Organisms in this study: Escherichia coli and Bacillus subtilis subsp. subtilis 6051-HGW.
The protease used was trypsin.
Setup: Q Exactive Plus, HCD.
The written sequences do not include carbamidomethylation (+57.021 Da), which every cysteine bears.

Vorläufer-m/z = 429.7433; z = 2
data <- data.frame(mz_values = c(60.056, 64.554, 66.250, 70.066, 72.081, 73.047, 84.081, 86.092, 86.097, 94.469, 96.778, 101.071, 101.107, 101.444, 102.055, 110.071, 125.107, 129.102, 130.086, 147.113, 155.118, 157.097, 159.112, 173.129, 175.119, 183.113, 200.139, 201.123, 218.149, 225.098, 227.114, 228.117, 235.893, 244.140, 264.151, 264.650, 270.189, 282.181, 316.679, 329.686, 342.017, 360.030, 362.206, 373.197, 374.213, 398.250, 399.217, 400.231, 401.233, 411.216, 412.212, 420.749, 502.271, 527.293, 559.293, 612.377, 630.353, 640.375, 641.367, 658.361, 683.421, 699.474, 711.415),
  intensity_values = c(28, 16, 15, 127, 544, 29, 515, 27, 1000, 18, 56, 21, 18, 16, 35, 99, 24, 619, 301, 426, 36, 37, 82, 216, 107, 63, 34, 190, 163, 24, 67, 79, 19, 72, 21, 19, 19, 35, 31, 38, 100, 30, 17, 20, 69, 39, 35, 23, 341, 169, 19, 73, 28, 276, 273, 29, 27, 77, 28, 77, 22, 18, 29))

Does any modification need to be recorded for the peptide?
Negative.

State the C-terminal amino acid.
R, arginine.

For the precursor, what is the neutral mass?
It comes to 857.472 Da, via (m/z − 1.00728) × 2.

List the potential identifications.
* LSVGQAQR - 99%

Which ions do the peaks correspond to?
{"175.119": "y1", "374.213": "y3", "502.271": "y4", "559.293": "y5", "658.361": "y6", "329.686": "y6 2+", "373.197": "y7 2+", "201.123": "b2", "183.113": "b2-H2O", "282.181": "b3-H2O", "173.129": "a2", "72.081": "imm V", "86.097": "imm L/I", "101.071": "imm Q"}

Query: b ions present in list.
b2.